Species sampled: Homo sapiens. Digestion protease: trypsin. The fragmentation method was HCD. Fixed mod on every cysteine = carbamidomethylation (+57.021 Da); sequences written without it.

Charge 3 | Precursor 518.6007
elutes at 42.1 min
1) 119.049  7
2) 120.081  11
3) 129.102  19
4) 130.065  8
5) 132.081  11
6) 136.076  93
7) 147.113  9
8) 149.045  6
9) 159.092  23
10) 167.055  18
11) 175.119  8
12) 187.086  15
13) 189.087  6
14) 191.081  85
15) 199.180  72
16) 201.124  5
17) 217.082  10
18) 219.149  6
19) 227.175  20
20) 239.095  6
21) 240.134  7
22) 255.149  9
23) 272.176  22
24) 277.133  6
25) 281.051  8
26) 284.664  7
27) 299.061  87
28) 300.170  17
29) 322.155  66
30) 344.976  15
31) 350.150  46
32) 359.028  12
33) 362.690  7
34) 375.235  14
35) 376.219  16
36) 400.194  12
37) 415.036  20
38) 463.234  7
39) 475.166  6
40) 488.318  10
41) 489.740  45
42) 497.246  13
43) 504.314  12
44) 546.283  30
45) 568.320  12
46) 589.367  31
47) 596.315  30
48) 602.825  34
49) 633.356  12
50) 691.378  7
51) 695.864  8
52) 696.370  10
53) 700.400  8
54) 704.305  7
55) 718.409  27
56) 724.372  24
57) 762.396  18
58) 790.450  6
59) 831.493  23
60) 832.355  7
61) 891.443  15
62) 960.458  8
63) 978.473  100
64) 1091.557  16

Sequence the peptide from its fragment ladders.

At charge 3+, a precursor m/z of 518.6007 gives a neutral mass of 1552.780 Da.

The y series goes from the C-terminus, and its starting value is water plus a proton (19.018):
y1 147.113: +128.095 = K
y3 376.219: +229.106 = possibly Q + T (order not shown)
y4 504.314: +128.095 = K
y5 633.356: +129.042 = E
y6 762.396: +129.040 = E
y7 891.443: +129.047 = E
y8 978.473: +87.030 = S
y9 1091.557: +113.084 = L/I
End of the y ladder to MH+: 462.23 = residues left unassigned

Stepping through the b ions from the N-terminus, beginning from a proton (1.007):
b2 350.150: +349.143 = possibly W + Y (order not shown)
b3 463.234: +113.084 = L/I

The steps fix <349.143>LLSEEEK<229.106>K, where a mass stands for residues that they leave open. Leu and Ile weigh the same, so both are written L.

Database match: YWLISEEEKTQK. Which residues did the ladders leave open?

Gap 349.143 -> YW (349.143)
Gap 229.106 -> TQ (229.106)
Its calculated mass is 1552.777 Da, and the precursor gives 1552.780.

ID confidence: 99%
Annotated peaks: y1-H2O (129.102), imm(Y) (136.076), y1 (147.113), imm(W) (159.092), SE-CO internal (189.087), LI-CO internal (199.180), IS internal (201.124), SE internal (217.082), LI internal (227.175), WL-CO internal (272.176), WL internal (300.170), a2 (322.155), b2 (350.150), y3 (376.219), b3 (463.234), SEEE internal (475.166), y8^2 (489.740), y4 (504.314), y9^2 (546.283), y10^2 (602.825), y5 (633.356), y11^2 (695.864), y11^2+i (696.370), y6 (762.396), y7 (891.443), y8-H2O (960.458), y8 (978.473), y9 (1091.557)